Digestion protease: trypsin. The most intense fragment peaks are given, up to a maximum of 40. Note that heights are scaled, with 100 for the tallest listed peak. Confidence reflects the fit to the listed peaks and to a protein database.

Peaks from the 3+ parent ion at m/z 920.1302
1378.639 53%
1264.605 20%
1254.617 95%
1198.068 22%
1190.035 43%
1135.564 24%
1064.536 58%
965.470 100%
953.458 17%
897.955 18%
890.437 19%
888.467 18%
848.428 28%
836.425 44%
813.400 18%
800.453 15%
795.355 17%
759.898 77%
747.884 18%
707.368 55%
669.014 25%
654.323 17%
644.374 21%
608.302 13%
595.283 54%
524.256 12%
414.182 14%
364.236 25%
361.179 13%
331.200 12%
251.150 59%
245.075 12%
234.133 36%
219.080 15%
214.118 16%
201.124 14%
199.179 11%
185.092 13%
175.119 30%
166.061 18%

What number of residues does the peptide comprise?
It has 24 residues.

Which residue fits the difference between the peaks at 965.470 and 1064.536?
Gap of 99.066 observed, consistent with residue mass 99.068 for valine (V).

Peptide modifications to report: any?
No, none to report.

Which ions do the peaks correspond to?
175.119: y1 +R; 361.179: y3 +AD; 595.283: y5 +AY; 836.425: y7 +QI; 965.470: y8 +E; 1064.536: y9 +V; 1135.564: y10 +A; 1264.605: y11 +E; 1198.068: y21 2+; 1254.617: y22 2+ +L; 251.150: b2 +LH; 364.236: b3 +L; 608.302: b5 +DE; 707.368: b6 +V; 747.884: b13 2+; 953.458: b17-NH3 2+; 214.118: internal-VN; 245.075: internal-DE

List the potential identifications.
* LHLDEVKPEGYVNEAVEQIAYADR, probability 99%

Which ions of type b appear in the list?
b2, b3, b5, b6 and b13.

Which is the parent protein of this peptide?
At1g15730/F7H2_7 (At1g15730, Q9LMR1), residues 225 to 248 (shared; other genes: 2).

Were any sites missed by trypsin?
No, none.

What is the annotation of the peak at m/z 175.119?
Peak at m/z 175.119, assigned y1: the last residue (R), charge 1+.